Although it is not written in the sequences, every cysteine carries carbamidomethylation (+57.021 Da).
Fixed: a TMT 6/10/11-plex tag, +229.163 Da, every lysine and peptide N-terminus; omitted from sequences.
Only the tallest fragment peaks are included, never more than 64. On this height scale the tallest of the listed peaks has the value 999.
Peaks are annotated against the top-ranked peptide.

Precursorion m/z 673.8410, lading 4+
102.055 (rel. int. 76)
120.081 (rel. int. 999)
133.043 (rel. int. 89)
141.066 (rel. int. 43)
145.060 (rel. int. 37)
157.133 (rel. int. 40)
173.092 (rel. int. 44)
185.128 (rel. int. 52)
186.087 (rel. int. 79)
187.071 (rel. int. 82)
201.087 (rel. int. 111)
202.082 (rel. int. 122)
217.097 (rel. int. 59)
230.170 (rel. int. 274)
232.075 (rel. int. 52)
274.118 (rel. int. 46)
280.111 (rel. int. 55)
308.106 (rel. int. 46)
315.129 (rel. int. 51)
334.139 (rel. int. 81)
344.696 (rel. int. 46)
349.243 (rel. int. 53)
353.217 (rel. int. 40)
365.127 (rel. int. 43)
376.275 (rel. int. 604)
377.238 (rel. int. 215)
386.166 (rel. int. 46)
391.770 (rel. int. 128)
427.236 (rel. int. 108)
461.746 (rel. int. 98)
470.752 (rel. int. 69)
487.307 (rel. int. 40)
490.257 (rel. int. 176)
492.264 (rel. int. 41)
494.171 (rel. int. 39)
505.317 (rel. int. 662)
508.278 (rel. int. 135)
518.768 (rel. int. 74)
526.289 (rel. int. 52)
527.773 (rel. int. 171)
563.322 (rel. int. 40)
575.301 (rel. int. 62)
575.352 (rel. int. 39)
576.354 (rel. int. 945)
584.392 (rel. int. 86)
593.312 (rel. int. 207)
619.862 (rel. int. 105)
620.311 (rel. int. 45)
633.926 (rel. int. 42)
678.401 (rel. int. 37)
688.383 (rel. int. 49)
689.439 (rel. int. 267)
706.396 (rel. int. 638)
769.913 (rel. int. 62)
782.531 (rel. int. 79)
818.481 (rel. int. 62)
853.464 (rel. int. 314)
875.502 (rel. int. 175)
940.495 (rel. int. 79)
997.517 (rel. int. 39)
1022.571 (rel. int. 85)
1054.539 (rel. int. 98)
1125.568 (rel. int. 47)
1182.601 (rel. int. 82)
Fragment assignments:
ion	m/z
Imm-E	102.055
Imm-F	120.081
Imm-C(cam)	133.043
internal SG	145.060
internal IA-CO	157.133
internal AE-CO	173.092
internal IA	185.128
internal GGA	186.087
internal GE	187.071
internal AE	201.087
internal SGG	202.082
whole tag	230.170
internal AC	232.075
internal CF-CO	280.111
internal CF	308.106
internal GGAE	315.129
internal FGE	334.139
internal CFG	365.127
y1	376.275
y2-H2O	487.307
b2	492.264
internal CFGE	494.171
y2	505.317
b3-H2O	575.301
y3	576.354
b3	593.312
a4	678.401
b4-H2O	688.383
y4	689.439
b4	706.396
y5	818.481
b5	853.464
y6	875.502
b6	940.495
b7	997.517
y7	1022.571
b8	1054.539
b9	1125.568
b10	1182.601
Top hit: DFTLFSGGAGGAEACFGEIAEK (confident, 98%)
Mass error: +3.4 ppm
Observed mass: 2691.335 Da
Residues the ladder does not order: D1-F2, G11-C15

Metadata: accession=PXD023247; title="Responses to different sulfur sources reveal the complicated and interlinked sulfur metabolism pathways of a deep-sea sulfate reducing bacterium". The material is from Oceanidesulfovibrio marinus. Experimental condition: run type: fraction series; strain: CS1; material: cells. The digestion used trypsin. The fragmentation method was HCD, and the measurements were made on Q Exactive Plus.